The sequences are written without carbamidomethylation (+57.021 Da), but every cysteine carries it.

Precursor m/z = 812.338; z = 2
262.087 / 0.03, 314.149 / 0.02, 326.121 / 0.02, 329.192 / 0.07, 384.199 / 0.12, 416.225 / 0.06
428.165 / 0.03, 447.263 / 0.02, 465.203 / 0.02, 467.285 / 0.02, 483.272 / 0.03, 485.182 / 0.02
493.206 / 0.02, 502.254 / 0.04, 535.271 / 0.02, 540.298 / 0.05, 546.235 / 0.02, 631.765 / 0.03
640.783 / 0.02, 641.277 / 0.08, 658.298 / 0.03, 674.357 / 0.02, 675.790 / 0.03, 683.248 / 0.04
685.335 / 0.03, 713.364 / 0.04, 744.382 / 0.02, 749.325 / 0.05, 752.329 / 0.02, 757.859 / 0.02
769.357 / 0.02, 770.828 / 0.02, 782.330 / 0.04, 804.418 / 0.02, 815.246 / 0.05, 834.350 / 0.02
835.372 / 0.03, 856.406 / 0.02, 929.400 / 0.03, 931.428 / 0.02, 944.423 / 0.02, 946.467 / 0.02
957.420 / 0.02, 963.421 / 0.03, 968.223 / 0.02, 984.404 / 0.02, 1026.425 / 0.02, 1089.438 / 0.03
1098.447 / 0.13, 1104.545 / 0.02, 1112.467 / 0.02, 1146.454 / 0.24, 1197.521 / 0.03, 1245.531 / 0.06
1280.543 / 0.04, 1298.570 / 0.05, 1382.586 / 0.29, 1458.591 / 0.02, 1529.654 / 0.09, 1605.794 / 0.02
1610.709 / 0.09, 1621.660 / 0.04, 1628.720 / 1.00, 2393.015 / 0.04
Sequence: NHIHSCFSDVTCF 85%
Calculated monoisotopic mass: 1622.6606 Da | Intensity explained: 13% | Neutral mass: 1622.661 Da | Cleavage: one end was not made by the enzyme | Order not fixed by the main ion series: N1-H4, S5-C6, F7-D9
Fragment annotation:
326.121: y2
502.254: b4
640.783: b11-H2O++
641.277: b11-NH3++
749.325: b6
1098.447: b9
1197.521: b10
1280.543: b11-H2O
1298.570: b11
1458.591: b12

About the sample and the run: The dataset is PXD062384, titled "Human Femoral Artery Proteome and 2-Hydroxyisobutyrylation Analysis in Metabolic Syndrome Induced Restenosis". In terms of species, the sample is from Homo sapiens. For digestion, trypsin was used. The mass spectrometer was timsTOF Pro. The software merged each recognised isotope cluster into one peak at charge 1.